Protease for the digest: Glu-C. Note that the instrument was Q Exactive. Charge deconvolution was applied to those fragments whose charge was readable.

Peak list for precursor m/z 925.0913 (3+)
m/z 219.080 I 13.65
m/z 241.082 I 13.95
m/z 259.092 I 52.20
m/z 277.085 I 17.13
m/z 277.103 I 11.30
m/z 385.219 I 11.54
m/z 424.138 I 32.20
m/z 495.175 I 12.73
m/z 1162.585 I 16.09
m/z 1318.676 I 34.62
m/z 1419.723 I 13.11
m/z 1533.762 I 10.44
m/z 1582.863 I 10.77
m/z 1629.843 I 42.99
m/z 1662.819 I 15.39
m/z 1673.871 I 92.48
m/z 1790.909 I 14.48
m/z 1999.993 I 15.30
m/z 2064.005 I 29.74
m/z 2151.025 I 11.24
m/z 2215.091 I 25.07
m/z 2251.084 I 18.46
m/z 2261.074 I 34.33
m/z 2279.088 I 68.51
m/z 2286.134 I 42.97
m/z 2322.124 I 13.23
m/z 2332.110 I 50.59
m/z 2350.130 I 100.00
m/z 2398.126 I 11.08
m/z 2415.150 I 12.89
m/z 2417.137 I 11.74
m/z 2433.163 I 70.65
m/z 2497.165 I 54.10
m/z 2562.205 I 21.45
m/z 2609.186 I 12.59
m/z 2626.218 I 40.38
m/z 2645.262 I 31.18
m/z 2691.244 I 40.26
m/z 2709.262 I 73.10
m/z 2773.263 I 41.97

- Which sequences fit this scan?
  #1 ANKAM[+15.9949]GKKTSEGVTNEKGTDSQAM[+15.9949]EE	near certain, 99%

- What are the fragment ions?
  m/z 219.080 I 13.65 AM[+15.9949] internal
m/z 241.082 I 13.95 none
m/z 259.092 I 52.20 y2-H2O
m/z 277.085 I 17.13 M[+15.9949]E internal
m/z 277.103 I 11.30 y2
m/z 385.219 I 11.54 b4
m/z 424.138 I 32.20 y3
m/z 495.175 I 12.73 y4
m/z 1162.585 I 16.09 b11
m/z 1318.676 I 34.62 b13
m/z 1419.723 I 13.11 b14
m/z 1533.762 I 10.44 b15
m/z 1582.863 I 10.77 none
m/z 1629.843 I 42.99 none
m/z 1662.819 I 15.39 b16
m/z 1673.871 I 92.48 none
m/z 1790.909 I 14.48 b17
m/z 1999.993 I 15.30 b20-CH4SO
m/z 2064.005 I 29.74 b20
m/z 2151.025 I 11.24 b21
m/z 2215.091 I 25.07 b22-CH4SO
m/z 2251.084 I 18.46 a22
m/z 2261.074 I 34.33 b22-H2O
m/z 2279.088 I 68.51 b22
m/z 2286.134 I 42.97 b23-CH4SO
m/z 2322.124 I 13.23 a23
m/z 2332.110 I 50.59 b23-H2O
m/z 2350.130 I 100.00 b23
m/z 2398.126 I 11.08 none
m/z 2415.150 I 12.89 none
m/z 2417.137 I 11.74 none
m/z 2433.163 I 70.65 b24-CH4SO
m/z 2497.165 I 54.10 b24
m/z 2562.205 I 21.45 b25-CH4SO
m/z 2609.186 I 12.59 b25-NH3
m/z 2626.218 I 40.38 b25
m/z 2645.262 I 31.18 none
m/z 2691.244 I 40.26 none
m/z 2709.262 I 73.10 none
m/z 2773.263 I 41.97 parent

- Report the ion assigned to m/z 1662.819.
  Peak at m/z 1662.819, assigned b16: the first 16 residues (ANKAMGKKTSEGVTNE), charge 1+.

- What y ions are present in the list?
  y2, y3 and y4.